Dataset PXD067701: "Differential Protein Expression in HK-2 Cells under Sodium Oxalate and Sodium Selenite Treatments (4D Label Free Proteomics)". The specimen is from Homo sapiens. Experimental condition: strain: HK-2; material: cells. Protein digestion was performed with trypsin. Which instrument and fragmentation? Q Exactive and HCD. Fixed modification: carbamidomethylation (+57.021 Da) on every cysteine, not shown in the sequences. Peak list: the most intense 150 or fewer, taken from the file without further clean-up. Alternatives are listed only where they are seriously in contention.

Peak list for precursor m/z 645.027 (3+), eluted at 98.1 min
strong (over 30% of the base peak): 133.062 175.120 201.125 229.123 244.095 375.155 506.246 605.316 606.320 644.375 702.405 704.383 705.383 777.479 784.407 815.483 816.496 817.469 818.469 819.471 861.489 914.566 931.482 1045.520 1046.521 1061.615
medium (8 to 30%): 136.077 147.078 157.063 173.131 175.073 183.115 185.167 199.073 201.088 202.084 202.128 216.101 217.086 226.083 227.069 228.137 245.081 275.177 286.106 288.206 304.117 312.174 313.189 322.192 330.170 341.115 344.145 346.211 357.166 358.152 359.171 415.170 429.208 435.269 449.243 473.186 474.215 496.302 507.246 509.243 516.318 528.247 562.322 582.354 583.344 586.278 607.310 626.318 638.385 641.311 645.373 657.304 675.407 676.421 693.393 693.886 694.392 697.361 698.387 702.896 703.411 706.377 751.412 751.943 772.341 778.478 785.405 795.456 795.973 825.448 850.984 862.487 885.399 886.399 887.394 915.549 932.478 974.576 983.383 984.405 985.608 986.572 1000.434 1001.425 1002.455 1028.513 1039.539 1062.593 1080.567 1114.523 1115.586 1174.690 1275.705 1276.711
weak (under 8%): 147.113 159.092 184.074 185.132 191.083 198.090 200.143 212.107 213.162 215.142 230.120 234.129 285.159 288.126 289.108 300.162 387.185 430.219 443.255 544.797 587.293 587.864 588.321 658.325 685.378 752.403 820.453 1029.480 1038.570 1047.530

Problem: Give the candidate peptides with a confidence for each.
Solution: SQQSVQTLSLWLIHHR
Probability: 0.99

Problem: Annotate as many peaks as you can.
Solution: 175.12 y1 +R | 312.17 y2 +H | 449.24 y3 +H | 562.32 y4 +I | 675.41 y5 +L | 861.49 y6 +W | 974.58 y7 +L | 1061.62 y8 +S | 1174.69 y9 +L | 638.39 y10^2 +T | 702.41 y11^2 +Q | 751.94 y12^2 +V | 795.46 y13^2 +S | 216.10 b2 +SQ | 658.33 b6 | 693.39 y11-H2O^2 | 693.89 y11-NH3^2 | 850.98 y14-NH3^2 | 198.09 b2-H2O | 199.07 b2-NH3 | 159.09 immonium W | 694.39 y11-NH3^2 M+1 | 862.49 y6 M+1

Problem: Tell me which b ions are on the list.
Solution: b2 and b6.

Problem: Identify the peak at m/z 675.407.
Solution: The peak at m/z 675.407 is assigned to y5, which represents the last 5 residues (LIHHR), charge 1+.